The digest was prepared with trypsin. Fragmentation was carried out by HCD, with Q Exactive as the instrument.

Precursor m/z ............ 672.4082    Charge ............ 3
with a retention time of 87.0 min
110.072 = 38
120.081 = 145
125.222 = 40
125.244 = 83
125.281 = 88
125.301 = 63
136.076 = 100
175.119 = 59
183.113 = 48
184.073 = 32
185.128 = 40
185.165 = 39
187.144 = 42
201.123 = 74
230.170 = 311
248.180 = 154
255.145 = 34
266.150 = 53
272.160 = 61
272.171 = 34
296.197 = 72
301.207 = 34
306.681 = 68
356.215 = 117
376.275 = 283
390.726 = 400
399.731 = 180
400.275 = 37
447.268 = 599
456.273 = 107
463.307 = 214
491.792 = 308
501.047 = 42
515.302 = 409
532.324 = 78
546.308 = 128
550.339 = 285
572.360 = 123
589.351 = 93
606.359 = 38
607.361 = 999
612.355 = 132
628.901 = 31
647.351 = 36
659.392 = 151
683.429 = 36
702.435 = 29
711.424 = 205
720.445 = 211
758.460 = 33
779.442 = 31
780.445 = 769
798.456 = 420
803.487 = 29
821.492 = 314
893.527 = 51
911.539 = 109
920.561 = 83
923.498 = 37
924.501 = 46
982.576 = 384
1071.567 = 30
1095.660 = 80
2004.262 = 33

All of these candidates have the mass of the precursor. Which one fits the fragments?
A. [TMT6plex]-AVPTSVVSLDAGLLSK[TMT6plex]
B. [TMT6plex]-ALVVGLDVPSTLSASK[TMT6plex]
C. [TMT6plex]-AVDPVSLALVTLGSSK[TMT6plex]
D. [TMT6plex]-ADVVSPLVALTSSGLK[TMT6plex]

C. Compare the matched b and y ions: 4 for A, 3 for B, 17 for C and 7 for D.

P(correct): 99%
Matched peaks: 183.11 -> int SL-H2O, 185.13 -> int LA, 201.12 -> int SL, 230.17 -> cleaved tag, 272.16 -> int SLA, 301.21 -> b1, 376.28 -> y1, 400.28 -> b2, 463.31 -> y2, 515.30 -> b3, 532.32 -> y3-H2O, 550.34 -> y3, 589.35 -> y4-H2O, 607.36 -> y4, 612.36 -> b4, 683.43 -> a5, 702.44 -> y12^2, 711.42 -> b5, 720.45 -> y5, 780.45 -> b6-H2O, 798.46 -> b6, 803.49 -> y6-H2O, 821.49 -> y6, 893.53 -> b7-H2O, 911.54 -> b7, 920.56 -> y7, 982.58 -> b8, 1095.66 -> b9
Another precursor seems to contribute: [TMT6plex]-ASSALVGQFYLDLFPR, 3+, precursor 671.71. Ions: 175.12 -> y1, 272.17 -> y2, 546.31 -> b4, 647.35 -> y5, 659.39 -> b5, 758.46 -> b6, 923.50 -> y7